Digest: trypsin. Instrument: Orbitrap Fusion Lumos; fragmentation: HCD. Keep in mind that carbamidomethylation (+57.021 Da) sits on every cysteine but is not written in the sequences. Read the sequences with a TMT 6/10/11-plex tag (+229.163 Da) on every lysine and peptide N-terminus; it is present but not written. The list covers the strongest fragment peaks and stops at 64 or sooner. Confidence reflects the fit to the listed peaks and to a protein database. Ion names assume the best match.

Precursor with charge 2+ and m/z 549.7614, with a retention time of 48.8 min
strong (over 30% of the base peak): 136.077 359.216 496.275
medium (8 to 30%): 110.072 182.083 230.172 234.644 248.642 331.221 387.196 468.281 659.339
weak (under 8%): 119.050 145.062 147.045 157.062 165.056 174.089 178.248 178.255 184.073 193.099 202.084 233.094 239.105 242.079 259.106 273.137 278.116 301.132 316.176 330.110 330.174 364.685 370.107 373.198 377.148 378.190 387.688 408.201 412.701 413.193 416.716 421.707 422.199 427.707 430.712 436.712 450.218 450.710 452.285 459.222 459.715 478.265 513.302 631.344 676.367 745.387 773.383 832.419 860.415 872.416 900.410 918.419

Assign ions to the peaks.
182.083 y1+, 239.105 y2+, 359.216 b1+, 496.275 b2+, 659.339 b3+, 773.383 b4+, 387.196 b4++, 860.415 b5+, 430.712 b5++, 459.222 b6++, 478.265 b2-H2O+, 378.190 b4-H2O++, 421.707 b5-H2O++, 422.199 b5-NH3++, 900.410 b6-NH3+, 450.218 b6-H2O++, 450.710 b6-NH3++, 331.221 a1+, 468.281 a2+, 631.344 a3+, 745.387 a4+, 832.419 a5+, 145.062 SG internal, 174.089 NS-CO internal, 184.073 NS-H2O internal, 202.084 NS internal, 259.106 NSG internal, 273.137 HY-CO internal, 278.116 YN internal, 301.132 HY internal, 110.072 imm H, 136.077 imm Y, 230.172 tag ion

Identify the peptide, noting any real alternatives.
EHYNSGY, secure

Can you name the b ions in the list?
b1, b2, b3, b4, b5 and b6.

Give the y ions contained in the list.
y1 and y2.